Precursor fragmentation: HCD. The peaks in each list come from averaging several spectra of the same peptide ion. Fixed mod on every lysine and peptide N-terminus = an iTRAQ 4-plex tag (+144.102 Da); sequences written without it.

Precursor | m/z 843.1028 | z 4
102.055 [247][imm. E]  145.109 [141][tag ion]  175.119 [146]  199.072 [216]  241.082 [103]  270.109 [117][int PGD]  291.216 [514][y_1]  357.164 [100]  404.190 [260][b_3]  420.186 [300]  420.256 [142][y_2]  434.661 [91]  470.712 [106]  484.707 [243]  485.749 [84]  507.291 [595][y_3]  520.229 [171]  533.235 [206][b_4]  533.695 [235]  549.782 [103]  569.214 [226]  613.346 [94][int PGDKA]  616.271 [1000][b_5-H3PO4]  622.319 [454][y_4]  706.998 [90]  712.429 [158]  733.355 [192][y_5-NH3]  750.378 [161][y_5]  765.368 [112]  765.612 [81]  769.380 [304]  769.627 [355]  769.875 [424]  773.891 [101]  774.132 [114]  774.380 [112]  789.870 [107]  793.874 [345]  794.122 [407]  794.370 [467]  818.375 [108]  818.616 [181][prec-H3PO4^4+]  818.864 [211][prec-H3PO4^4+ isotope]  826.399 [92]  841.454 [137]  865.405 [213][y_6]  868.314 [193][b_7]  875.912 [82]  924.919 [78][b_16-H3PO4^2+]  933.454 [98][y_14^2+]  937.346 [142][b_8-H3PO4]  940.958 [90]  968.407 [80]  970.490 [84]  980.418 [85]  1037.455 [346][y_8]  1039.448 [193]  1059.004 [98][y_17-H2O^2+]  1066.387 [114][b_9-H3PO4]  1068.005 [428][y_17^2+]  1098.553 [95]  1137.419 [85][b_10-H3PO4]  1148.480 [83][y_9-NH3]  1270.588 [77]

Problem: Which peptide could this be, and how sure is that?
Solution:
1. SGDET[Phospho]PGS[Phospho]EAPGDKAVEEQGDDQDSEK, probability 99%

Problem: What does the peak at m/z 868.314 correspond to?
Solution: m/z: 868.314 | Ion: b_7 | Description: the first 7 residues (SGDETPG), charge 1+

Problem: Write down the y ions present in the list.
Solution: y1, y2, y3, y4, y5, y6, y8, y14 and y17.